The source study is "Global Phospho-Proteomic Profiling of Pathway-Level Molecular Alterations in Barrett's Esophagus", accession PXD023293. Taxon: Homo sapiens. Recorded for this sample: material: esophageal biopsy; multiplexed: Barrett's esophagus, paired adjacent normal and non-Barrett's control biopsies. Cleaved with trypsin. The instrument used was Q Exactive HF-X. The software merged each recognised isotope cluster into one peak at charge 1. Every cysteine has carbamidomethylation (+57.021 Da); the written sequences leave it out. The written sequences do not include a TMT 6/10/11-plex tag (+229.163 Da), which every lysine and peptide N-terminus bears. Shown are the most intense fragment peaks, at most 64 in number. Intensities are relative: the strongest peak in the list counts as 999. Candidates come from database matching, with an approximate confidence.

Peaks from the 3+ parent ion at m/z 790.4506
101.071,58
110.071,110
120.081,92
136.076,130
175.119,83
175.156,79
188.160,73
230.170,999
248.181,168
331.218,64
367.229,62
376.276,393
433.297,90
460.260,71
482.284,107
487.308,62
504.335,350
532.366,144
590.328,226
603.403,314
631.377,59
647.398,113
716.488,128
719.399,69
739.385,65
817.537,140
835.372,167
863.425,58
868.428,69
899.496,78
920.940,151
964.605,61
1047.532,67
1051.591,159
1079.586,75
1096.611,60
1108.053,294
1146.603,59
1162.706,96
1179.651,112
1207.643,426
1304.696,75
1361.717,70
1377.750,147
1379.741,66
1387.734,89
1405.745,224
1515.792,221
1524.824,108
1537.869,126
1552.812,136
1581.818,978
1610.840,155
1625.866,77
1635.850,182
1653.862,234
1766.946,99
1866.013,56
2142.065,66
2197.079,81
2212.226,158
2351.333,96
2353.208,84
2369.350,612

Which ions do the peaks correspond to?
230.170 intact tag
2369.350 precursor
1207.643 b9
376.276 y1
504.335 y2
603.403 y3
1653.862 b13
1405.745 b11
1635.850 b13-H2O
1051.591 a8
1377.750 a11
817.537 y5
1552.812 b12
136.076 imm. Y
716.488 y4
1179.651 a9
1524.824 a12
1766.946 b14
1162.706 y8
120.081 imm. F
1387.734 b11-H2O
899.496 b7-NH3
1625.866 a13
1304.696 b10
1079.586 b8
487.308 y2-NH3
964.605 y6
631.377 b3-NH3
101.071 imm. Q
1866.013 b15

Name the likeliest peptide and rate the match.
YVRPGGGYQPTFTLVQK
Reliability: high, 99%